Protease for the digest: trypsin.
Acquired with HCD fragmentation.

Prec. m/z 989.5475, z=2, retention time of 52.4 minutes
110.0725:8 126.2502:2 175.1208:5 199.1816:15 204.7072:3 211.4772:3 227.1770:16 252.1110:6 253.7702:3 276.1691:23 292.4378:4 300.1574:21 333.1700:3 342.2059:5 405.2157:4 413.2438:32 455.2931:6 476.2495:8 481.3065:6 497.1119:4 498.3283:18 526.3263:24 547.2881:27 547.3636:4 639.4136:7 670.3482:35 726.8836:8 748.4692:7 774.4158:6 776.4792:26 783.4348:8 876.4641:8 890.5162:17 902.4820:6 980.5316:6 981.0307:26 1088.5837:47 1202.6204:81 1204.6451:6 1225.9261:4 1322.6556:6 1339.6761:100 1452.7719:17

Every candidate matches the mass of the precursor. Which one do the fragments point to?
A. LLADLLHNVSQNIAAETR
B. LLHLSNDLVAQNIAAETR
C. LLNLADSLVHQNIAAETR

A - LLADLLHNVSQNIAAETR. b and y ions that find a matching peak: 21 for A, 10 for B and 10 for C.

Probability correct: 0.98
Fragment assignments:
  110.0725 imm H
  175.1208 y1
  199.1816 a2
  227.1770 b2
  252.1110 int HN
  276.1691 y2
  300.1574 int LAD
  342.2059 int DLL
  405.2157 y3
  413.2438 b4
  476.2495 y4
  526.3263 b5
  547.2881 y5
  639.4136 b6
  670.3482 y12²⁺
  726.8836 y13²⁺
  774.4158 y7
  776.4792 b7
  783.4348 y14²⁺
  876.4641 y16²⁺
  890.5162 b8
  902.4820 y8
  980.5316 precursor-H2O²⁺
  981.0307 precursor-NH3²⁺
  1088.5837 y10
  1202.6204 y11
  1322.6556 y12-NH3
  1339.6761 y12
  1452.7719 y13